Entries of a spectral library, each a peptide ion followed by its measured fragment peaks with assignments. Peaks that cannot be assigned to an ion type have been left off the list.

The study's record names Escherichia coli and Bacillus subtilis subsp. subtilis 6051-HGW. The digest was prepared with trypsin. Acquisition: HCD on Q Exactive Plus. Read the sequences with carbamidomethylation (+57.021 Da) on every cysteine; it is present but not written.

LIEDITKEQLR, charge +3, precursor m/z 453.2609
```
#1 86.097 100 immonium L/I
#2 199.181 26 a2+
#3 557.299 8 y9-H2O++
#4 566.308 8 y9++
#5 545.306 7 y4+
#6 245.077 7 internal ED
#7 358.161 6 internal IED
#8 673.397 5 y5+
#9 387.727 5 y6++
#10 175.119 5 y1+
#11 84.081 4 immonium K-NH3
#12 501.781 4 y8++
#13 444.267 4 y7++
#14 74.061 3 immonium T
#15 337.202 3 y5++
#16 215.139 3 internal IT
#17 227.066 3 internal ED-H2O
#18 227.175 2 b2+
#19 243.135 2 internal IE
#20 84.045 1 immonium E-H2O
#21 774.444 1 y6+
#22 102.055 1 immonium E
```
Certainty: 99%

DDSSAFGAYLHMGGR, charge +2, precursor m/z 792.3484
```
#1 961.467 100 y9+
#2 1108.534 63 y10+
#3 557.264 43 y5+
#4 833.406 35 y7+
#5 670.341 24 y6+
#6 458.151 24 b5-H2O+
#7 420.202 23 y4+
#8 289.162 23 y3+
#9 904.442 20 y8+
#10 1179.575 18 y11+
#11 231.061 17 b2+
#12 554.772 16 y10++
#13 318.092 14 b3+
#14 476.164 12 b5+
#15 300.082 12 b3-H2O+
#16 387.115 11 b4-H2O+
#17 590.292 5 y11++
#18 633.804 5 y12++
#19 783.356 5 precursor-H2O++
#20 120.080 4 immonium F
#21 677.326 4 y13++
#22 733.287 3 b8-H2O+
#23 203.066 3 a2+
#24 232.140 3 y2+
```
Certainty: 99%

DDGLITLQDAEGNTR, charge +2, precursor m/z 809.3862
```
#1 1104.522 100 y10+
#2 288.083 85 b3+
#3 401.165 55 b4+
#4 890.393 50 y8+
#5 1217.616 39 y11+
#6 1003.475 37 y9+
#7 373.172 31 a4+
#8 647.311 29 y6+
#9 762.339 24 y7+
#10 231.060 20 b2+
#11 447.233 10 y4+
#12 143.117 9 internal GL-CO
#13 171.113 9 internal GL
#14 615.297 8 b6+
#15 576.270 8 y5+
#16 286.140 7 internal DGL
#17 215.138 7 internal IT
```
Certainty: 99%

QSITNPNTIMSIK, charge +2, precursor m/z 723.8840
```
#1 903.495 100 y8+
#2 714.879 36 precursor-H2O++
#3 1118.589 34 y10+
#4 198.087 27 b2-H2O+
#5 311.172 26 b3-H2O+
#6 216.098 25 b2+
#7 1017.535 20 y9+
#8 147.113 15 y1+
#9 347.228 15 y3+
#10 478.271 14 y4+
#11 329.182 13 b3+
#12 1231.674 12 y11+
#13 413.204 11 b4-NH3+
#14 129.102 10 y1-H2O+
#15 526.263 8 b5-H2O+
#16 452.249 8 y8++
#17 197.129 7 internal IT-H2O
#18 188.103 7 a2+
#19 187.144 7 internal IT-CO
#20 215.138 7 internal IT
#21 692.395 6 y6+
#22 101.071 6 a1+
#23 130.086 6 y1-NH3+
#24 312.155 6 b3-NH3+
#25 886.466 5 y8-NH3+
```
Certainty: 99%

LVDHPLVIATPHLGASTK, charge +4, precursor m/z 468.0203
```
#1 253.093 100 internal DH
#2 185.165 87 a2+
#3 810.446 77 y8+
#4 405.726 71 y8++
#5 211.144 63 internal PL
#6 576.333 57 y6+
#7 310.212 53 internal PLV
#8 183.149 45 internal PL-CO
#9 982.532 43 y10+
#10 463.250 40 y5+
#11 235.119 39 internal HP
#12 352.161 37 internal VDH
#13 713.394 36 y7+
#14 774.448 32 b7+
#15 1095.616 32 y11+
#16 225.098 30 internal DH-CO
#17 357.200 29 y7++
#18 213.160 28 b2+
#19 129.102 26 y1-H2O+
#20 675.384 25 b6+
#21 130.086 23 y1-NH3+
#22 147.112 22 y1+
#23 702.914 22 y14++
#24 911.493 21 y9+
#25 562.299 19 b5+
#26 534.301 14 a5+
#27 465.247 13 b4+
#28 1194.674 13 y12+
```
Certainty: 99%